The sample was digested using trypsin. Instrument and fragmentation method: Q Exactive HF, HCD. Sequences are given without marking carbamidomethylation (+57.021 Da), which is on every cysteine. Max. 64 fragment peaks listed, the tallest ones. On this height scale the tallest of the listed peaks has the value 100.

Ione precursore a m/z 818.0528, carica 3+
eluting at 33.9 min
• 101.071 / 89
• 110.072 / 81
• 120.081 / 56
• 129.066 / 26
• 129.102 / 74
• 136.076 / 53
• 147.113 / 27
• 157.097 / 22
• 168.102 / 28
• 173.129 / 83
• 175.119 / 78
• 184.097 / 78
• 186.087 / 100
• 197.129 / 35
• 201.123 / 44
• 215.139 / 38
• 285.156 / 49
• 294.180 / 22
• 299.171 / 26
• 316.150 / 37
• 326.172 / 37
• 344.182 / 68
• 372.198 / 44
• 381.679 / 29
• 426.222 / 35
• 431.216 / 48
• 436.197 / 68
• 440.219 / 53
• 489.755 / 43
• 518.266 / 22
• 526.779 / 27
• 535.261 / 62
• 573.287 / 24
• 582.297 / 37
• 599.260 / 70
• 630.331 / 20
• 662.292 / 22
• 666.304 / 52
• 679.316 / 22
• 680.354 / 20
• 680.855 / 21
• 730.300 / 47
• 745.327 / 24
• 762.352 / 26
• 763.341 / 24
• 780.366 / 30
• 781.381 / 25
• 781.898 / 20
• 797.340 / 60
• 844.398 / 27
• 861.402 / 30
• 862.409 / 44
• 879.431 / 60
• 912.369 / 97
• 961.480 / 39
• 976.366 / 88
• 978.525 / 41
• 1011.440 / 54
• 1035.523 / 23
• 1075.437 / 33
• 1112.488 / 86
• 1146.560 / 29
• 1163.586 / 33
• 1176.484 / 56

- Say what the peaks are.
  101.071 = a1 | 110.072 = H immonium | 129.102 = internal-VG-CO | 136.076 = Y immonium | 157.097 = internal-VG | 173.129 = internal-TV-CO | 175.119 = y1 | 186.087 = internal-GQ | 197.129 = internal-IT-H2O | 201.123 = internal-TV | 215.139 = internal-IT | 285.156 = internal-VGQ | 299.171 = internal-GQI | 316.150 = internal-TVD | 372.198 = y4-CH4SO | 381.679 = b6-H2O++ | 431.216 = b7-H2O++ | 436.197 = y4 | 440.219 = b7++ | 489.755 = b8++ | 518.266 = b9++ | 535.261 = y5-CH4SO | 573.287 = b10-H2O++ | 582.297 = b10++ | 599.260 = y5 | 662.292 = b5-NH3 | 666.304 = y6-CH4SO | 679.316 = b5 | 680.354 = b12-H2O++ | 680.855 = b12-H2O++ 13C | 730.300 = y6 | 762.352 = b6-H2O | 763.341 = b6-NH3 | 780.366 = b6 | 797.340 = y7-CH4SO | 862.409 = b7-NH3 | 879.431 = b7 | 912.369 = y8-CH4SO | 961.480 = b8-NH3 | 976.366 = y8 | 1011.440 = y9-CH4SO | 1035.523 = b9 | 1075.437 = y9 | 1112.488 = y10-CH4SO | 1146.560 = b10-NH3 | 1163.586 = b10 | 1176.484 = y10

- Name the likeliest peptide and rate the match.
  QQHGK(succ)TVVGQITVDMMYGGM(ox)R
Conf.: 0.99

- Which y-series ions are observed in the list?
  y1, y4, y5, y6, y8, y9 and y10.

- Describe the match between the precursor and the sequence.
  m/z calculated: 818.0521. Resulting error: +0.8 ppm.